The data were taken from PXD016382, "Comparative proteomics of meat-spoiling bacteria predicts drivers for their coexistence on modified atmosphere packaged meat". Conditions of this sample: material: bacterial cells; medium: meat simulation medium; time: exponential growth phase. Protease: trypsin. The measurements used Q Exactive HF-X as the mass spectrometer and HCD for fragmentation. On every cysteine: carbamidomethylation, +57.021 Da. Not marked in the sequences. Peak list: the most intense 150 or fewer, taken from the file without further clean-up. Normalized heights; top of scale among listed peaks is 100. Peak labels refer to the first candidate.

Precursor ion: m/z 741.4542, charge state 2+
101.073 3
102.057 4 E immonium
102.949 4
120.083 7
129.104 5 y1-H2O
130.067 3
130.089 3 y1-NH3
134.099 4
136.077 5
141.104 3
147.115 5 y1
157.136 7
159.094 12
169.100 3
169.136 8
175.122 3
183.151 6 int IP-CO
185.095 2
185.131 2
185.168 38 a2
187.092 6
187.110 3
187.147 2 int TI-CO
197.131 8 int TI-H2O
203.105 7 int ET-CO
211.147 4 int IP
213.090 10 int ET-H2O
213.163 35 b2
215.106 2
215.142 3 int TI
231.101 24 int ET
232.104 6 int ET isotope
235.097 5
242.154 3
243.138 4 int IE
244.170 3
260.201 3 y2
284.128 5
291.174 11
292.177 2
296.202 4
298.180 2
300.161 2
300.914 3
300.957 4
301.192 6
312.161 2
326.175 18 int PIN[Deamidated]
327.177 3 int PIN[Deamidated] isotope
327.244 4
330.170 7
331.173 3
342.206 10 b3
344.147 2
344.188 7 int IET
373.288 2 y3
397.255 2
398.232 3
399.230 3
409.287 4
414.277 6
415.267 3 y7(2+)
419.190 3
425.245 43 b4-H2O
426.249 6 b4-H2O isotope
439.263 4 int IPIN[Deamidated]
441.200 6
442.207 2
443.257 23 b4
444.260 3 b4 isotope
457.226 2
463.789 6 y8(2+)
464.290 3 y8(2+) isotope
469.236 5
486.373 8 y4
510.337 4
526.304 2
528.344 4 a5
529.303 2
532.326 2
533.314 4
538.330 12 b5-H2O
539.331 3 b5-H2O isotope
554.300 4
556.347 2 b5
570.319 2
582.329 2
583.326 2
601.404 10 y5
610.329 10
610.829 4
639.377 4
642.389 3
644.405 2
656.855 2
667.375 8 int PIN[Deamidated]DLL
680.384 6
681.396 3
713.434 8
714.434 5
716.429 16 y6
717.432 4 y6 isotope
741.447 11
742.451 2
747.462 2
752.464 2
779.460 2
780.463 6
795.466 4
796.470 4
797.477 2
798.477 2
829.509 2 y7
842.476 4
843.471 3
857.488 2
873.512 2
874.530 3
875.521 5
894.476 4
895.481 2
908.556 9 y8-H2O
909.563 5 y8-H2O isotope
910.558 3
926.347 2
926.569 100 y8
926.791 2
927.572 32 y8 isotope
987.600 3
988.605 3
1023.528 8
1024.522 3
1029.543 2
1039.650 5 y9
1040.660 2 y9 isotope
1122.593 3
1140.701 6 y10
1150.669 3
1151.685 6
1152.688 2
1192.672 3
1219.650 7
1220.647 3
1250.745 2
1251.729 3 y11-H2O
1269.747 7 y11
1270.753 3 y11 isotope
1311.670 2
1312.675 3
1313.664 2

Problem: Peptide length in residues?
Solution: Residue count: 13.

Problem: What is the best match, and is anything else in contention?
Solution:
- VIETIPIN[Deamidated]DLLLK - 99%

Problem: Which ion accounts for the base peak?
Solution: The ion observed at m/z 926.569 is y8. It represents the last 8 residues (PINDLLLK), charge 1+.